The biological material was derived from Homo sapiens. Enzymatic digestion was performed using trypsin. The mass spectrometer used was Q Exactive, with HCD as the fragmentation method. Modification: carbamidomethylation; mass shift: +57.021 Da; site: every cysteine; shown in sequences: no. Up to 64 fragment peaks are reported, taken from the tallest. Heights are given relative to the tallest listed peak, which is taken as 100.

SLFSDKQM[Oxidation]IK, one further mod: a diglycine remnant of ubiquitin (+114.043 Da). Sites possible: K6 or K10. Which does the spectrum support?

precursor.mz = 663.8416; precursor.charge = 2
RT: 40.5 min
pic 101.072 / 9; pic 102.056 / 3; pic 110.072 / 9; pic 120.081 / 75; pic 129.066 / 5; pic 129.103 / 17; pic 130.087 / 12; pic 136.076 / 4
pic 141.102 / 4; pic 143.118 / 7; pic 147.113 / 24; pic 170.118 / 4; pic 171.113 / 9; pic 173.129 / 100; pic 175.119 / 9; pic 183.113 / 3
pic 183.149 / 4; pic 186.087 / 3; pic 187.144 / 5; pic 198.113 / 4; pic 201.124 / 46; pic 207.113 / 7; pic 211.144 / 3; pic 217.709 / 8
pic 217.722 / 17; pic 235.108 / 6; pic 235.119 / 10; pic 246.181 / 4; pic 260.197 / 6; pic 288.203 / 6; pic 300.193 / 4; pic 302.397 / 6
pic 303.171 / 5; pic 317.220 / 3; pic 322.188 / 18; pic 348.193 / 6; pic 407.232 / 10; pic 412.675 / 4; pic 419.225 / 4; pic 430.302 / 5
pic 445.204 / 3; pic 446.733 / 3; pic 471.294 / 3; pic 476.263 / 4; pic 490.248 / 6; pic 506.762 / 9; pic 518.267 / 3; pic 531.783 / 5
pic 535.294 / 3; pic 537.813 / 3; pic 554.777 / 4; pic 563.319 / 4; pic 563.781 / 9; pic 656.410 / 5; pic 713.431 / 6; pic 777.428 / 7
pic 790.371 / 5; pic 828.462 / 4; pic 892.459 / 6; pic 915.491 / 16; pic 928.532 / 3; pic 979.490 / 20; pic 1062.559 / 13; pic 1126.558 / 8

SLFSDK[GG]QM[Oxidation]IK, with K6 as the site. On the basis of y1 at 147.113, y2 at 260.197 and y3 at 407.232, the site that fits is K6, not K10.

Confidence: high
Labelled peaks: imm. Q = 101.072, imm. F = 120.081, y1-H2O = 129.103, y1-NH3 = 130.087, y1 = 147.113, a2 = 173.129, b2-H2O = 183.113, b2 = 201.124, FS-CO internal = 207.113, FS internal = 235.108, y2 = 260.197, b3 = 348.193, y3 = 407.232, SDK[GG] internal = 445.204, y6++ = 446.733, y4-CH4SO = 471.294, y7++ = 490.248, y4-NH3 = 518.267, y8-CH4SO++ = 531.783, y4 = 535.294, y8-H2O++ = 554.777, y8++ = 563.781, y5-CH4SO = 713.431, y5 = 777.428, y6-CH4SO = 828.462, y6 = 892.459, y7-CH4SO = 915.491, y7 = 979.490, y8-CH4SO = 1062.559, y8 = 1126.558